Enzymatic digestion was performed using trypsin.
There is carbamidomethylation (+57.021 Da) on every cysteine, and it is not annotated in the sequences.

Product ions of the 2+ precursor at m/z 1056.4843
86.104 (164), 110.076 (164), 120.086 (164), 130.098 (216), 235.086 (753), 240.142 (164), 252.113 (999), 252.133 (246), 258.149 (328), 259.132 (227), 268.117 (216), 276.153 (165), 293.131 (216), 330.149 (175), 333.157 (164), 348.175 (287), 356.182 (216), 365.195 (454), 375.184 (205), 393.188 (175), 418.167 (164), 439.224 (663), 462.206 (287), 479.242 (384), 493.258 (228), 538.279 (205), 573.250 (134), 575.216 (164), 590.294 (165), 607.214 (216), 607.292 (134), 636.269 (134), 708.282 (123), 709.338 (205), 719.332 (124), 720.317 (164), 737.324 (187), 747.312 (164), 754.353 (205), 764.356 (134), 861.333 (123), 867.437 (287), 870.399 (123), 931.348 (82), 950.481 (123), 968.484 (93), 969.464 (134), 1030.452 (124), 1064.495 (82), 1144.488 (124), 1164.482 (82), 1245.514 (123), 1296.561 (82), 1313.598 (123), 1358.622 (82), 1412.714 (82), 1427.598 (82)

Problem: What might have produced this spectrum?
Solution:
* NHLNQFLTNCANFVYEK: 99%

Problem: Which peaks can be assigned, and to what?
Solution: y(2) 276.15 | y(3) 439.22 | y(4) 538.28 | y(7) 870.40 | y(8) 1030.45 | y(9) 1144.49 | y(10) 1245.51 | y(11) 1358.62 | b(2) 252.11 | b(3) 365.20 | b(4) 479.24 | b(5) 607.29 | b(6) 754.35 | b(7) 867.44 | b(8) 968.48 | b(11) 1313.60 | b(12) 1427.60 | y(2)-H2O 258.15 | y(2)-NH3 259.13 | b(2)-NH3 235.09 | b(3)-NH3 348.18 | b(4)-NH3 462.21 | b(6)-NH3 737.32 | b(8)-H2O 950.48 | b(9)-H2O 1064.50 | b(11)-NH3 1296.56 | int(ANF) 333.16

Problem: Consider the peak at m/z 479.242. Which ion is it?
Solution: The ion at m/z 479.242 is b(4), corresponding to the first 4 residues (NHLN), charge 1+.

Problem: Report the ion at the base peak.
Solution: The signal at m/z 252.113 corresponds to b(2), namely the first 2 residues (NH), charge 1+.